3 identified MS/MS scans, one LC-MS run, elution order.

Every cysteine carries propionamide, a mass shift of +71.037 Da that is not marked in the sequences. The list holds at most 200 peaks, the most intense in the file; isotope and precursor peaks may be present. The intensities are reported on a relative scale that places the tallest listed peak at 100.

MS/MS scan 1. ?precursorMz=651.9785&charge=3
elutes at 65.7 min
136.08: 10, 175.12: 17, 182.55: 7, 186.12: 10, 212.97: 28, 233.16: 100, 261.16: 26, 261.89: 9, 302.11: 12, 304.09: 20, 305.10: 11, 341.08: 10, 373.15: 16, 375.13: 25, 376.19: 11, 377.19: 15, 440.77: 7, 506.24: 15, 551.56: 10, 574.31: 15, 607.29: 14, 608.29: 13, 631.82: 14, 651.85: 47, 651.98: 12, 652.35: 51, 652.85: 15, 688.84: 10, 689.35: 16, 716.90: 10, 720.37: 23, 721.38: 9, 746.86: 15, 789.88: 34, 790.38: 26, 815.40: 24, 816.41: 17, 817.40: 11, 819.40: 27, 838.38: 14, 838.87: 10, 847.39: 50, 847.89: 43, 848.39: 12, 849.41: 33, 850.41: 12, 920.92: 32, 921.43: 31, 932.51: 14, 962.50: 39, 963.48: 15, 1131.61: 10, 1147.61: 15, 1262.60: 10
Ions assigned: 175.12 = y1+ +R | 377.19 = y3+ +MA | 506.24 = y4+ +E | 607.29 = y5+ +T | 720.37 = y6+ +L | 849.41 = y7+ +E | 962.50 = y8+ +L | 1147.61 = y10+ +GK | 574.31 = y10++ | 631.82 = y11++ +D | 688.84 = y12++ +N | 789.88 = y14++ +SN(deam) | 847.39 = y15++ +D | 920.92 = y16++ +F | 261.16 = b2+ +LF | 376.19 = b3+ +D | 838.38 = y15-H2O++ | 233.16 = a2+ | 651.98 = parent+++ | 186.12 = internal GK | 689.35 = y12++ isotope | 790.38 = y14++ isotope | 847.89 = y15++ isotope | 848.39 = y15++ 2nd isotope | 850.41 = y7+ isotope | 921.43 = y16++ isotope
Ranked matches:
#1 LFDSN(deam)NDGKLELTEMAR, 0.85
#2 LFDSNN(deam)DGKLELTEMAR, 0.10
These differ only in where the modification sits.
Protein: Calbindin (CALB1, P04467)

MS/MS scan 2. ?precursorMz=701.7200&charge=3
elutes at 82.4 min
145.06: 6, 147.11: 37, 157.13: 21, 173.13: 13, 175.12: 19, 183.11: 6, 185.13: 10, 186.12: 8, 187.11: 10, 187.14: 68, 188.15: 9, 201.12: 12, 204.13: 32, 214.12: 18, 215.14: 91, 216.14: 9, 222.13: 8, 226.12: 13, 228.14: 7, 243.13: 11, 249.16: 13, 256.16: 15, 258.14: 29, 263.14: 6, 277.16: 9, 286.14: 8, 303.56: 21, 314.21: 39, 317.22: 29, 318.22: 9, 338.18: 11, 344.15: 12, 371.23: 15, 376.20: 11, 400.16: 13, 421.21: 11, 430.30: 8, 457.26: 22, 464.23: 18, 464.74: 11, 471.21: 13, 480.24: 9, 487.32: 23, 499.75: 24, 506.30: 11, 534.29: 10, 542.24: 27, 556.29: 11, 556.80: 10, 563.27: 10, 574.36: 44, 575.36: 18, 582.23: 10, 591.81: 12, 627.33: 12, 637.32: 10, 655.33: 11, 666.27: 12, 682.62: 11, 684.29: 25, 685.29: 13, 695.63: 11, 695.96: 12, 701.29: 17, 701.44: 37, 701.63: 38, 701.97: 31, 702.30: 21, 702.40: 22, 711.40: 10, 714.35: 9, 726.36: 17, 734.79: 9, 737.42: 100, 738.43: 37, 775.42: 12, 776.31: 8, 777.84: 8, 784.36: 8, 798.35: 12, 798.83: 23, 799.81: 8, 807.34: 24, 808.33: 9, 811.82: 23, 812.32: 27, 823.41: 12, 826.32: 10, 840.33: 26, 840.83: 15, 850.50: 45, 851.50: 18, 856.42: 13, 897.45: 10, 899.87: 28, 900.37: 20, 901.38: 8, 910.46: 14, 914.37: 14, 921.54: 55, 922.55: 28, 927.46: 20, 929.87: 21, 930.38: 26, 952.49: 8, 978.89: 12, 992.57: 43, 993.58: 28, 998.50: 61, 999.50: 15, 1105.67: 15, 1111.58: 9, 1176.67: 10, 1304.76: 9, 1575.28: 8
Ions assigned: 147.11 = y1+ +K | 204.13 = y2+ +G | 317.22 = y3+ +L | 430.30 = y4+ +L | 487.32 = y5+ +G | 574.36 = y6+ +S | 737.42 = y7+ +Y | 850.50 = y8+ +I | 921.54 = y9+ +A | 992.57 = y10+ +A | 1105.67 = y11+ +L | 1304.76 = y14+ +GAA | 775.42 = y16++ +AC | 215.14 = b2+ +TL | 314.21 = b3+ +V | 457.26 = b4+ +E(me) | 856.42 = b8+ | 927.46 = b9+ +A | 998.50 = b10+ +A | 1111.58 = b11+ +L | 186.12 = y2-H2O+ | 187.11 = y2-NH3+ | 187.14 = a2+ | 145.06 = internal SG | 157.13 = internal AL-CO | 185.13 = internal AL | 243.13 = internal VE(me) | 249.16 = internal IY-CO | 256.16 = internal AAL | 258.14 = internal SGL | 277.16 = internal IY | 371.23 = internal SGLL | 400.16 = internal PACG | 421.21 = internal IYSG | 542.24 = internal PACGAA | 188.15 = a2+ isotope | 216.14 = b2+ isotope | 318.22 = y3+ isotope | 575.36 = y6+ isotope | 738.43 = y7+ isotope | 851.50 = y8+ isotope | 922.55 = y9+ isotope | 993.58 = y10+ isotope | 999.50 = b10+ isotope
Ranked matches:
#1 TLVE(me)PACGAALAAIYSGLLGK, 0.90
Protein: L-serine deaminase (SDSL, A5PKH5)

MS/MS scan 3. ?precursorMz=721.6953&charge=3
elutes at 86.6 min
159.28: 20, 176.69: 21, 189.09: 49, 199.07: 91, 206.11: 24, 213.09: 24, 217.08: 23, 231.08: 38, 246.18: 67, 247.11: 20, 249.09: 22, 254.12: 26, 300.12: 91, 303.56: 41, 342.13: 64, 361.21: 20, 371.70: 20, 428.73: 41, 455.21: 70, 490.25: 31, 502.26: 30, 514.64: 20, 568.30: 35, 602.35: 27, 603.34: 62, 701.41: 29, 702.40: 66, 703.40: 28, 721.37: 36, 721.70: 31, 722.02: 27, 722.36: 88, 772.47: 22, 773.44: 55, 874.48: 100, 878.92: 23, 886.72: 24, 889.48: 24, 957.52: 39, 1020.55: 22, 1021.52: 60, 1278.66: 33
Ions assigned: 246.18 = y2+ +VK | 361.21 = y3+ +D | 490.25 = y4+ +Q(deam) | 603.34 = y5+ +L | 702.40 = y6+ +V | 773.44 = y7+ +A | 874.48 = y8+ +T | 1021.52 = y9+ +M(ox) | 1278.66 = y12+ +SAV | 217.08 = b2+ +DT | 957.52 = y9-CH4SO+ | 502.26 = y9-H2O++ | 199.07 = b2-H2O+ | 300.12 = b3-H2O+ | 189.09 = a2+ | 721.70 = parent+++ | 213.09 = internal PD | 231.08 = internal M(ox)T-H2O | 247.11 = internal VM(ox) | 249.09 = internal M(ox)T | 342.13 = internal PDE | 455.21 = internal PDEL | 568.30 = internal PDELL
Ranked matches:
#1 DTTPDELLSAVM(ox)TAVLQ(deam)DVK, 0.99
Protein: Acetyl-CoA acyltransferase 1 (ACAA1, Q3ZC41)

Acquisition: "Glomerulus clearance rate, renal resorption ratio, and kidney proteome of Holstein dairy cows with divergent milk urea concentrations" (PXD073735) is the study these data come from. Sampled organism(s): Bos taurus. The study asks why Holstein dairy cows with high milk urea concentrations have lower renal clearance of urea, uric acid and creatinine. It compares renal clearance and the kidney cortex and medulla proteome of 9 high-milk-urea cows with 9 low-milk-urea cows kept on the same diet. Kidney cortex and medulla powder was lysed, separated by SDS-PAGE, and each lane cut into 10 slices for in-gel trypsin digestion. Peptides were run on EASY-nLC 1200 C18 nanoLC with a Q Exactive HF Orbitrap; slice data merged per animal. The sample: strain: German Holstein; material: kidney cortex and medulla; medium: total mixed ration, 15% crude protein. Proteolytic enzyme: trypsin. The peptides were measured on Q Exactive HF.